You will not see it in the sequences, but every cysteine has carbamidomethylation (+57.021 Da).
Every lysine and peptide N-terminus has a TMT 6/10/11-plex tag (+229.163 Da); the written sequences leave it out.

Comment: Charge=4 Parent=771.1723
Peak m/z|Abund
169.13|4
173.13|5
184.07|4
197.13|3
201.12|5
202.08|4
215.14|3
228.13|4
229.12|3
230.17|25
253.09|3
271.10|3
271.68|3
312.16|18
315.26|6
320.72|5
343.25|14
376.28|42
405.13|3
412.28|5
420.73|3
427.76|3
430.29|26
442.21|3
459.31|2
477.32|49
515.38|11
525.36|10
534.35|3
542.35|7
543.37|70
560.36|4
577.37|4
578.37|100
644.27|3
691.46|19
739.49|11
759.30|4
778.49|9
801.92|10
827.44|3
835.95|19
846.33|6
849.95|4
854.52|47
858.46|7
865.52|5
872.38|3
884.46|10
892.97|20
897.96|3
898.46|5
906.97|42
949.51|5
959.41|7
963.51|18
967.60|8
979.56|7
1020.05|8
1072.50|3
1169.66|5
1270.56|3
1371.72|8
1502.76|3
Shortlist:
1) ISIPVDISDSDMM(ox)LNIINSSITTK [0.75]
2) ISIPVDISDSDM(ox)MLNIINSSITTK [0.10]
Same sequence; the site is what is uncertain.
Neutral mass: 3080.660 Da
Peak identities for the leading candidate: y3 at 578.37, b3 at 543.37, y2 at 477.32, b6 at 854.52, y1 at 376.28, b2 at 430.29, intact tag at 230.17, y4 at 691.46, int PVD at 312.16, b1 at 343.25, a3 at 515.38, b5 at 739.49, b3-H2O at 525.36, y5 at 778.49, b7 at 967.60, b11 at 1371.72, y7 at 979.56, a1 at 315.26, b9 at 1169.66, int SI at 201.12, y6 at 865.52, b2-H2O at 412.28, int SI-CO at 173.13, int NS at 202.08, y3-H2O at 560.36, int PV-CO at 169.13, int LN at 228.13, int NS-H2O at 184.07, int PV at 197.13, int IT at 215.14, int DI at 229.12, int SDSD at 405.13, b12 at 1502.76, y2-H2O at 459.31

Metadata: The sample was sourced from Homo sapiens. Conditions of this sample: material: lung tissue; clinical group: never-smoker lung adenocarcinoma without EGFR or ALK alteration; extract: tryptic peptides, high-pH reversed-phase fraction, global proteome; fraction: 14. The enzyme used for digestion was trypsin. Which instrument and fragmentation? Q Exactive and HCD.